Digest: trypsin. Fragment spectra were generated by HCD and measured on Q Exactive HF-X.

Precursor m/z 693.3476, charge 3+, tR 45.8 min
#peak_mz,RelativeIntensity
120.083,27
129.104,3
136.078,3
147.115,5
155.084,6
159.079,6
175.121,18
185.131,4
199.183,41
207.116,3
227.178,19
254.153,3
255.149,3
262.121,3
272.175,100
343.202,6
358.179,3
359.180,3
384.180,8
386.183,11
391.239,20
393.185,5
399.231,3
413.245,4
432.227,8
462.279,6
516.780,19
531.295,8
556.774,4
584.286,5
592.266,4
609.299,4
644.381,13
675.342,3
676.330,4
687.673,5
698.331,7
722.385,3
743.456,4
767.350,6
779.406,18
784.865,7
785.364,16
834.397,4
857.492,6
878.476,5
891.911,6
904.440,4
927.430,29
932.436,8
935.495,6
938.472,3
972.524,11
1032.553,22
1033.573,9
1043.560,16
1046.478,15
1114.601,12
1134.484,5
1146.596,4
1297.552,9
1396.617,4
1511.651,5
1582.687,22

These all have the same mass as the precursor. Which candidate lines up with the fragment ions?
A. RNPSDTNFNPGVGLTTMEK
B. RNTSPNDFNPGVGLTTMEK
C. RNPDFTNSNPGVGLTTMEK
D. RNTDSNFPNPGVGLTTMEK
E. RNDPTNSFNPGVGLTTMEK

(E)

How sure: 99%
Ion assignments:
- y1, 147.115
- y5, 609.299
- y6, 722.385
- y7, 779.406
- y8, 878.476
- y9, 935.495
- y10, 1032.553
- y10²⁺, 516.780
- y11, 1146.596
- y17²⁺, 904.440
- b3, 386.183
- b5, 584.286
- b6, 698.331
- b7, 785.364
- b7²⁺, 393.185
- b8, 932.436
- b9, 1046.478
- y1-H2O, 129.104
- y5-NH3, 592.266
- b7-H2O, 767.350
- b7-H2O²⁺, 384.180
- parent-NH3³⁺, 687.673
- int. PGV, 254.153
- Imm-F, 120.083
Likely co-fragmented peptide: SALAADNVLVQER [z=2] - b2 159.079, y1 175.121, b4 343.202, y3 432.227, y4 531.295, y5 644.381, y7 857.492, y8 972.524, y9 1043.560, y10 1114.601